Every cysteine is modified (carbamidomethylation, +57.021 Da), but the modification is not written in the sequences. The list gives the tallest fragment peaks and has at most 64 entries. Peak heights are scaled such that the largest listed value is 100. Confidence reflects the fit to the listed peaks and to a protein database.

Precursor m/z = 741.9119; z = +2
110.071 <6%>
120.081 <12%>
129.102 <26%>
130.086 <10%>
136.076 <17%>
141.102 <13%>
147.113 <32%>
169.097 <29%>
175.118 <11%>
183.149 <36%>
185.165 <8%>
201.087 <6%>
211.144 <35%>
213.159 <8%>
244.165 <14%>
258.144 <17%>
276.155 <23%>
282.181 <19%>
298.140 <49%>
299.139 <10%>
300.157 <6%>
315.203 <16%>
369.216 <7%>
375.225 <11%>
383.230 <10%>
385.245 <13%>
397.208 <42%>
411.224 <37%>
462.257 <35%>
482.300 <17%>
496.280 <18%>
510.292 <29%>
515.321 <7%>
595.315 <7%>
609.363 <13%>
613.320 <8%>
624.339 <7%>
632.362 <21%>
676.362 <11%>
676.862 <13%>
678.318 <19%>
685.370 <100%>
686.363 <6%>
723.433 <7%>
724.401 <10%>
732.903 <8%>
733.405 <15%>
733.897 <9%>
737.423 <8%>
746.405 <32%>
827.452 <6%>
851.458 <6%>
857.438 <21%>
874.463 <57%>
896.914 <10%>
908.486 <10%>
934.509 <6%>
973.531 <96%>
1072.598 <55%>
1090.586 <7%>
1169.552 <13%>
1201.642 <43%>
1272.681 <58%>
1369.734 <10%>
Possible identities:
1) LPAEVVQNGISVEK (prob. 0.99)
Modified residues: none | Precursor error: +0.2 ppm | Intensity explained: 82% | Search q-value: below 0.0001 | Measured neutral mass: 1481.809 Da
Annotated peaks:
- 685.370: y13²⁺
- 973.531: y9
- 1272.681: y12
- 874.463: y8
- 1072.598: y10
- 298.140: internal PAE
- 1201.642: y11
- 397.208: internal PAEV
- 411.224: b4
- 183.149: a2
- 211.144: b2
- 462.257: y4
- 746.405: y7
- 147.113: y1
- 169.097: internal PA
- 510.292: b5
- 129.102: y1-H2O
- 276.155: y2
- 857.438: y8-NH3
- 632.362: y6
- 282.181: b3
- 496.280: internal PAEVV
- 482.300: a5
- 258.144: y2-H2O
- 733.405: p-NH3²⁺
- 676.862: y13-NH3²⁺
- 609.363: b6
- 141.102: internal PA-CO
- 375.225: y3
- 676.362: y13-H2O²⁺
- 1369.734: y13
- 908.486: b9
- 130.086: y1-NH3
- 383.230: a4
- 732.903: p-H2O²⁺
- 737.423: b7
- 624.339: internal PAEVVQ
- 1090.586: b11-H2O
- 201.087: internal AE
- 300.157: internal AEV
- 851.458: b8

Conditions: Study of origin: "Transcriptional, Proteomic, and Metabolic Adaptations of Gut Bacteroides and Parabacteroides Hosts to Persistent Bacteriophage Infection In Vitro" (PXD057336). Digestion was done with trypsin. Mass spectrometer: Orbitrap Exploris 480. Fragmentation method: HCD.